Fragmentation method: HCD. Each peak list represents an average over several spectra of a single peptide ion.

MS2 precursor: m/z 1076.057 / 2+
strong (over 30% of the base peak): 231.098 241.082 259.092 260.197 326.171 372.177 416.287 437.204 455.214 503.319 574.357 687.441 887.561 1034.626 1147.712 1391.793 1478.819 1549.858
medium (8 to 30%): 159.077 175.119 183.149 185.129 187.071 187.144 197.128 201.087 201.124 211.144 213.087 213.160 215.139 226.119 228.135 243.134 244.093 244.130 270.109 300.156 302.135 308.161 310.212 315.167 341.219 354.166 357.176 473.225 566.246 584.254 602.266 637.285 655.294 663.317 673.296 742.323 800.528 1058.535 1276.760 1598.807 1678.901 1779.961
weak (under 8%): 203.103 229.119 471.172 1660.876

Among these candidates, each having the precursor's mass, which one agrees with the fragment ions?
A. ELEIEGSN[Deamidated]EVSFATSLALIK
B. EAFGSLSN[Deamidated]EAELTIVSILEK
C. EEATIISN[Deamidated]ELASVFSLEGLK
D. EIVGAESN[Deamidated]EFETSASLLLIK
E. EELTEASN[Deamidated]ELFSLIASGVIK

E fits best. b and y ion matches: 4 for A, 1 for B, 2 for C, 2 for D and 20 for E.

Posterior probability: 0.99
Marked peaks: 260.197: y2 +IK | 416.287: y4 +GV | 503.319: y5 +S | 574.357: y6 +A | 687.441: y7 +I | 800.528: y8 +L | 887.561: y9 +S | 1034.626: y10 +F | 1147.712: y11 +L | 1276.760: y12 +E | 1391.793: y13 +N[Deamidated] | 1478.819: y14 +S | 1549.858: y15 +A | 1678.901: y16 +E | 1779.961: y17 +T | 259.092: b2 +EE | 372.177: b3 +L | 473.225: b4 +T | 602.266: b5 +E | 673.296: b6 +A | 1660.876: y16-H2O | 241.082: b2-H2O | 354.166: b3-H2O | 455.214: b4-H2O | 584.254: b5-H2O | 655.294: b6-H2O | 742.323: b7-H2O | 231.098: a2 | 159.077: int AS | 185.129: int IA | 187.144: int LT-CO | 197.128: int LT-H2O | 201.087: int EA | 201.124: int SL | 213.160: int VI | 215.139: int LT | 226.119: int SGV-H2O | 243.134: int EL | 244.130: int SGV | 302.135: int TEA | 315.167: int ASGV